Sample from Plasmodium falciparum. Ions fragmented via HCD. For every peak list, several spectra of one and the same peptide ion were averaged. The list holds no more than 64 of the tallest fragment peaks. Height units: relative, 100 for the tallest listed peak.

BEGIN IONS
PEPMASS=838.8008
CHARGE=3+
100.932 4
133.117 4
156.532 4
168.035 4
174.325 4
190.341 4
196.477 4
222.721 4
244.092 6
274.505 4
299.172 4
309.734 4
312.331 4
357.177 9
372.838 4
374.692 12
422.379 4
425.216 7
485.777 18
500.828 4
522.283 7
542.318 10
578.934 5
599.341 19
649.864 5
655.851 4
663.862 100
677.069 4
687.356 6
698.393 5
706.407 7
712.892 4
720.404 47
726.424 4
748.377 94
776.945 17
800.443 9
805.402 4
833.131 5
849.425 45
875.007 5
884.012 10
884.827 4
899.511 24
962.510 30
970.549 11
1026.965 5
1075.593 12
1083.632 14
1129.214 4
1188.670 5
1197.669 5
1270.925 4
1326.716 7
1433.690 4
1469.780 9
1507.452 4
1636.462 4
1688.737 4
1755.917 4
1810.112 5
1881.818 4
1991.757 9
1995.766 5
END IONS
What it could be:
- (itraq4)-LHEYLVALNELLLTPEAC(cam)K(itraq4) 99%
Intensity explained: 76%; Backbone bonds with an ion: 12 of 18
Fragment matches:
internal-NE: 244.09
internal-ALN: 299.17
internal-LNE: 357.18
y5(2+): 374.69
y6(2+): 425.22
b7(2+): 485.78
y3: 522.28
b8(2+): 542.32
b9(2+): 599.34
b10(2+): 663.86
b4: 687.36
b11(2+): 720.40
y5: 748.38
b12(2+): 776.95
b5: 800.44
precursor-NH3(3+): 833.13
y6: 849.43
b14-H2O(2+): 875.01
b14(2+): 884.01
b6: 899.51
y7: 962.51
b7: 970.55
y8: 1075.59
b8: 1083.63
y9: 1188.67
b9: 1197.67
b10: 1326.72